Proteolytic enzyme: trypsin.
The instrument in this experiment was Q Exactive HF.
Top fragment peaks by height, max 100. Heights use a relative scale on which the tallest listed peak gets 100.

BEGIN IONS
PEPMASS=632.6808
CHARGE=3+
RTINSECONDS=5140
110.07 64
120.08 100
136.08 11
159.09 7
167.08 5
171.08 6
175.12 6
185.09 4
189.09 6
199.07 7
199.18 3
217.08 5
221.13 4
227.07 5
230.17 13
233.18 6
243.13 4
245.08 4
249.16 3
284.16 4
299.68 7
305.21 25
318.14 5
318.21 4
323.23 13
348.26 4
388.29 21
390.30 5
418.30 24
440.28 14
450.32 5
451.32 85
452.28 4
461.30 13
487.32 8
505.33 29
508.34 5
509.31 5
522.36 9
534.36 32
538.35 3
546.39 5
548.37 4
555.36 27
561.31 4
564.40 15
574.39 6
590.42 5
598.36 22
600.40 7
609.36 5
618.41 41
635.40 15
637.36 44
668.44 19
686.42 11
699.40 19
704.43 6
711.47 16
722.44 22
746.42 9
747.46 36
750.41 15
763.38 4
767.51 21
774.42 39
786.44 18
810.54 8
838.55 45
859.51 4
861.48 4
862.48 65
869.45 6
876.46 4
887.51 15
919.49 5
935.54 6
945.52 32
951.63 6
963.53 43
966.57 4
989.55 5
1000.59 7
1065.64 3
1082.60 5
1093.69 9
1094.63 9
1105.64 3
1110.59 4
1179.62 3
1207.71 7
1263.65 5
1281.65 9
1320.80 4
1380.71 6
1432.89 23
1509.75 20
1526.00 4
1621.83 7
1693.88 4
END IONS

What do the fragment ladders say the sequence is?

Neutral precursor mass: 1895.021 Da, from m/z 632.6808 at charge 3+.

y series, reading in from the C-terminus, initial value water plus a proton (19.018):
y1 451.32: +432.30 = K(+304.21)
y2 598.36: +147.04 = M(+15.99)
y3 699.40: +101.04 = T
y4 786.44: +87.04 = S
The gap from the last y ion to the whole peptide (MH+) is 1109.59, which corresponds to a stretch that the mass alone does not identify

b series | from N-terminus | start H+ (1.007):
b1 418.30: +417.29 = L/I with the terminal +304.21
b2 505.33: +87.03 = S
b3 618.41: +113.08 = L/I
b4 747.46: +129.05 = E
b5 862.48: +115.02 = D
b6 963.53: +101.05 = T
b7 1110.59: +147.06 = F

Record: peptide [TMTpro]-LSLEDTFSTM[Oxidation]K[TMTpro], matched; mass 1895.021 Da, calculated. The ladders do not distinguish L from I.

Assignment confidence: almost certain, 99%
Explained peaks: {"120.08": "immonium F", "451.32": "y1", "862.48": "b5", "963.53": "b6", "618.41": "b3", "747.46": "b4", "945.52": "b6-H2O", "534.36": "y2-CH4SO", "505.33": "b2", "305.21": "tag ion", "418.30": "b1", "722.44": "y4-CH4SO", "598.36": "y2", "699.40": "y3", "786.44": "y4", "635.40": "y3-CH4SO", "487.32": "b2-H2O", "299.68": "y2^2", "600.40": "b3-H2O", "935.54": "a6", "590.42": "a3", "1082.60": "a7", "390.30": "a1", "1110.59": "b7", "1179.62": "b8-H2O"}
Probably co-isolated: [TMTpro]-FGQHLIK[TMTpro]PSVVFLK[TMTpro] (4+, m/z 632.15): b2 509.31, y2 564.40, b3 637.36, y3 711.47, b4 774.42, y4 810.54, b5 887.51, b6 1000.59, y7 1093.69, b7 1432.89, y8 1526.00